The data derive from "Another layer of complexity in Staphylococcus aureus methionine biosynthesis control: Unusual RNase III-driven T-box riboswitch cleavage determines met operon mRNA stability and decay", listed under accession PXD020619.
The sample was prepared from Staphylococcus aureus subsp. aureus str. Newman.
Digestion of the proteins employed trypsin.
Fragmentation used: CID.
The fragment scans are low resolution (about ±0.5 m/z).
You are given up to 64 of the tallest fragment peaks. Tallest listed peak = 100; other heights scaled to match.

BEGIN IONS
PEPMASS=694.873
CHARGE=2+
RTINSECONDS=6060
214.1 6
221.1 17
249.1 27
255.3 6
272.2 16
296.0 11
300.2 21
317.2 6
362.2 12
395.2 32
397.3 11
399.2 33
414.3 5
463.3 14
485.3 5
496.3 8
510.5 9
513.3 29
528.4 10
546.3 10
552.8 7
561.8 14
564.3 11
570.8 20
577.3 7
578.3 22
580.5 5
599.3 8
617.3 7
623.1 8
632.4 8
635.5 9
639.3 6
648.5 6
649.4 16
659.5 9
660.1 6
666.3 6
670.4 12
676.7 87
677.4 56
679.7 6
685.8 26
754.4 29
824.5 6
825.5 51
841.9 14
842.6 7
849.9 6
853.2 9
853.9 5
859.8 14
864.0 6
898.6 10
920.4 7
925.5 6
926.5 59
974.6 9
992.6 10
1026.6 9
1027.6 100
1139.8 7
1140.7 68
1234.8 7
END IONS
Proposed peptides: {"TFITTADEIIEK(+8)": "99%"}
Modifications: a heavy SILAC label on K12
Chemical formula: C56[13C]6H101N11[15N]2O22
Cleavages seen: 9 of 11
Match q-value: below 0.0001
From protein: Uncharacterized protein (NWMN_2527, A0A0H3KAN0)
Protein positions: 19-30
Order not shown by the fragments: T1-F2, I10-E11
Interpreted peaks:
- 221.1: a(2)
- 249.1: b(2)
- 362.2: b(3)
- 397.3: y(3)
- 463.3: b(4)
- 510.5: y(4)
- 546.3: b(5)-H2O
- 561.8: y(10)-H2O²⁺
- 564.3: b(5)
- 570.8: y(10)²⁺
- 617.3: b(6)-H2O
- 635.5: b(6)
- 639.3: y(5)
- 685.8: p-H2O²⁺
- 754.4: y(6)
- 825.5: y(7)
- 926.5: y(8)
- 974.6: b(9)-H2O
- 992.6: b(9)
- 1027.6: y(9)
- 1140.7: y(10)
- 1234.8: b(11)